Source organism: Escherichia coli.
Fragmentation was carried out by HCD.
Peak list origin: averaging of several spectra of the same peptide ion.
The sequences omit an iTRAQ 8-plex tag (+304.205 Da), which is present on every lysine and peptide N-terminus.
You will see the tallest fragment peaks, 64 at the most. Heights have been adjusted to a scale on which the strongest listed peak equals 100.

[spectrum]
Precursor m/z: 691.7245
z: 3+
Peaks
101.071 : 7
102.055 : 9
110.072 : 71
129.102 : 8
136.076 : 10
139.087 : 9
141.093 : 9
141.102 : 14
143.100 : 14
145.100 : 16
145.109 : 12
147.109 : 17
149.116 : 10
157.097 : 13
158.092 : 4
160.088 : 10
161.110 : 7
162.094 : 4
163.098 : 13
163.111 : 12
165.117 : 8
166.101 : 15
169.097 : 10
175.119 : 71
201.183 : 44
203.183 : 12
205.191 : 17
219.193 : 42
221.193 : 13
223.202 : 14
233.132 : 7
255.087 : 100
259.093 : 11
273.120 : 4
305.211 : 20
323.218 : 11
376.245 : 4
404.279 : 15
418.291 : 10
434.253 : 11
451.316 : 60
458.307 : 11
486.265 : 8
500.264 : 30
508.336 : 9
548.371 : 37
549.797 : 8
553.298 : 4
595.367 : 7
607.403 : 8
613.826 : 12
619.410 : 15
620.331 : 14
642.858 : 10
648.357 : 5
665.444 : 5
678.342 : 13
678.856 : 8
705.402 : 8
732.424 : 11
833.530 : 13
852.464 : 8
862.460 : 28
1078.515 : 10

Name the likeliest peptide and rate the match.
  EWIEHVQEVAPK	very strong

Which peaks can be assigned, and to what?
451.32 (y1), 548.37 (y2), 619.41 (y3), 434.25 (b1), 620.33 (b2), 862.46 (b4), 500.26 (b5²⁺), 549.80 (b6²⁺), 613.83 (b7²⁺), 678.34 (b8²⁺), 101.07 (imm(Q)), 102.06 (imm(E)), 110.07 (imm(H)), 305.21 (tag ion)

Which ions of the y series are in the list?
y1, y2 and y3.

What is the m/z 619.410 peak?
The signal at m/z 619.410 corresponds to y3, namely the last 3 residues (APK), charge 1+.

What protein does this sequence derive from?
Cytoplasmic alpha-amylase (amyA, P26612), residues 247 to 258.